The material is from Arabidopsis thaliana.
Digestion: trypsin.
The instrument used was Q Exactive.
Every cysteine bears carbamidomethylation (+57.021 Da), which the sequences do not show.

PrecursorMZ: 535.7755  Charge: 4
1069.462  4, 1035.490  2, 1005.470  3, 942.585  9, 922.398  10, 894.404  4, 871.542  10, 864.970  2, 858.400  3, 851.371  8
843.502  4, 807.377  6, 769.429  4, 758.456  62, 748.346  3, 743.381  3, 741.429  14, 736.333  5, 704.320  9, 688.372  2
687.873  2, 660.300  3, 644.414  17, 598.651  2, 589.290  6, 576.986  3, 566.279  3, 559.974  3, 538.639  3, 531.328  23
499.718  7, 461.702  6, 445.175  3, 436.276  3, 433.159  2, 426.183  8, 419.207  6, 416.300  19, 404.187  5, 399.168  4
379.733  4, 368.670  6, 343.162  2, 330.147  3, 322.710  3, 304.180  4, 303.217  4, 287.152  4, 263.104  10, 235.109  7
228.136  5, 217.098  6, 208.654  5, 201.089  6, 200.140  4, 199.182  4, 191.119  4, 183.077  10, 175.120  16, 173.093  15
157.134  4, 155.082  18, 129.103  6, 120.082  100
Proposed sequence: EAFDFRPGM(+15.99)MAINLDLKR - weak or EAFDFRPGMM(+15.99)AINLDLKR - weak
The doubt is over which residue is modified.
Protein: S-adenosylmethionine synthase 3 (METK3, Q9SJL8)
Protein's organism: Arabidopsis thaliana
Peak assignments for the first candidate:
- y1, 175.120
- y2, 303.217
- y3, 416.300
- y3^2+, 208.654
- y4, 531.328
- y5, 644.414
- y5^2+, 322.710
- y6, 758.456
- y6^2+, 379.733
- y7, 871.542
- y7^2+, 436.276
- y8, 942.585
- y12^2+, 687.873
- y14^3+, 559.974
- b2, 201.089
- y3-NH3^2+, 200.140
- y6-NH3, 741.429
- b2-H2O, 183.077
- b3-H2O, 330.147
- b4-H2O, 445.175
- b6-H2O, 748.346
- a2, 173.093
- PG internal, 155.082
- IN internal, 228.136
- FD-CO internal, 235.109
- FD internal, 263.104
- FR internal, 304.180
- NLD internal, 343.162
- DFR internal, 419.207
- PGM(+15.99)M internal, 433.159
- FDFR internal, 566.279
- Imm-F, 120.082
- y12^2+ iso1, 688.372